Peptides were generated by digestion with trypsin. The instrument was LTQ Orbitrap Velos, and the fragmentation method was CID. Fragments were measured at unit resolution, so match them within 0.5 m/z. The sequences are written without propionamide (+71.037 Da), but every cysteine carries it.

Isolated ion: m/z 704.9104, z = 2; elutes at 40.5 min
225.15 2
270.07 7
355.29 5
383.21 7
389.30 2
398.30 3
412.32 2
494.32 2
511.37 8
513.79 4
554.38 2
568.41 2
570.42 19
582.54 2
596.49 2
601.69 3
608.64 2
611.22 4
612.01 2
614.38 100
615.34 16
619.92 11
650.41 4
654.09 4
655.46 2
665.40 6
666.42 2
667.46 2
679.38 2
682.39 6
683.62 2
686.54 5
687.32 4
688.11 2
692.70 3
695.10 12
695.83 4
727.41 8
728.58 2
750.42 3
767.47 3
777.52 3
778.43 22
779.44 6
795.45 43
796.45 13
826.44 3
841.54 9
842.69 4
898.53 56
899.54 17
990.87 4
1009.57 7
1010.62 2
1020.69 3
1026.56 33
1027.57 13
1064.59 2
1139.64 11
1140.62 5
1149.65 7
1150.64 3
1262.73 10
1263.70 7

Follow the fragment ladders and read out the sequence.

A precursor at m/z 704.9104 with charge 2+ means a neutral mass of 1407.806 Da.

The y ions, taken from the C-terminus, build up from water plus a proton (19.018):
y 389.30: +370.28 = a stretch of undetermined residues
y 614.38: +225.08 = a gap that could be K/Q + P
y 727.41: +113.03 = L/I
y 841.54: +114.13 = N
y 898.53: +56.99 = G
y 1026.56: +128.03 = K/Q
y 1139.64: +113.08 = L/I
Remaining mass between the last y ion and MH+: 269.17 = a gap that could be L/I + R

b series read N-terminus first; origin at a proton (1.007):
b 270.07: +269.06 = a gap that could be L/I + R
b 383.21: +113.14 = L/I
b 511.37: +128.16 = K/Q
b 568.41: +57.04 = G
b 682.39: +113.98 = N
b 795.45: +113.06 = L/I
b 1020.69: +225.24 = a gap that could be K/Q + P
b 1149.65: +128.96 = E
b 1262.73: +113.08 = L/I
Whole peptide (MH+, less water) minus the last b ion: 128.07 = K/Q

These steps get as far as [269.06]L(K/Q)GNL[225.24]EL(K/Q), leaving the gaps open. I and L are not distinguished.

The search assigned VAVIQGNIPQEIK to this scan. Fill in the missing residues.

269.06: VAV, 269.174 by calculation
225.24: PQ, 225.111 by calculation
Total: 1407.809 Da calculated, 1407.806 Da from the precursor.

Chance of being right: 99%
Peak labels:
| m/z | ion |
|---|---|
| 270.07 | b(3) |
| 355.29 | a(4) |
| 383.21 | b(4) |
| 389.30 | y(3) |
| 494.32 | b(5)-NH3 |
| 511.37 | b(5) |
| 513.79 | y(9) 2+ |
| 568.41 | b(6) |
| 570.42 | y(10) 2+ |
| 614.38 | y(5) |
| 615.34 | y(5) isotope |
| 619.92 | y(11) 2+ |
| 655.46 | y(12) 2+ |
| 665.40 | b(7)-NH3 |
| 666.42 | b(7)-NH3 isotope |
| 682.39 | b(7) |
| 727.41 | y(6) |
| 728.58 | y(6) isotope |
| 767.47 | a(8) |
| 777.52 | b(8)-H2O |
| 778.43 | b(8)-NH3 |
| 779.44 | b(8)-NH3 isotope |
| 795.45 | b(8) |
| 796.45 | b(8) isotope |
| 841.54 | y(7) |
| 842.69 | y(7) isotope |
| 898.53 | y(8) |
| 899.54 | y(8) isotope |
| 1009.57 | y(9)-NH3 |
| 1010.62 | y(9)-NH3 isotope |
| 1020.69 | b(10) |
| 1026.56 | y(9) |
| 1027.57 | y(9) isotope |
| 1139.64 | y(10) |
| 1140.62 | y(10) isotope |
| 1149.65 | b(11) |
| 1150.64 | b(11) isotope |
| 1262.73 | b(12) |
| 1263.70 | b(12) isotope |